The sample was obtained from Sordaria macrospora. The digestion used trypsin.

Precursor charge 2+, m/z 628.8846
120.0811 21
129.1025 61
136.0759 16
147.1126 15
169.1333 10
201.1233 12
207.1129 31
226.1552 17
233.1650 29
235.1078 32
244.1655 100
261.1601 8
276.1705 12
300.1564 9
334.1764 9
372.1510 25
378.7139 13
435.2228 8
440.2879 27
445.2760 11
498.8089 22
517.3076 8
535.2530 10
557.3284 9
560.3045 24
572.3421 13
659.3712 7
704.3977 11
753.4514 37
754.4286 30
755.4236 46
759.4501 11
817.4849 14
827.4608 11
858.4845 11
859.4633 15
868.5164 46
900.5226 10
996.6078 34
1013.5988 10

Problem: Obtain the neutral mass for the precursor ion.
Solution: Neutral mass = 2 × (m/z − 1.00728) = 1255.755 Da.

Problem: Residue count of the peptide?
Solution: It has 11 residues.

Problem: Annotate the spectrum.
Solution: 120.0811 imm(F), 129.1025 y1-18, 147.1126 y1, 201.1233 int(SL), 226.1552 y2-18, 233.1650 a2, 244.1655 y2, 261.1601 b2, 276.1705 int(FK), 440.2879 y4, 498.8089 y9(2+), 572.3421 y10(2+), 704.3977 b6, 817.4849 b7, 868.5164 y8, 996.6078 y9, 1013.5988 b9

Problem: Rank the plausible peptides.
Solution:
1) IFKDSLLPVPK (near certain, 99%)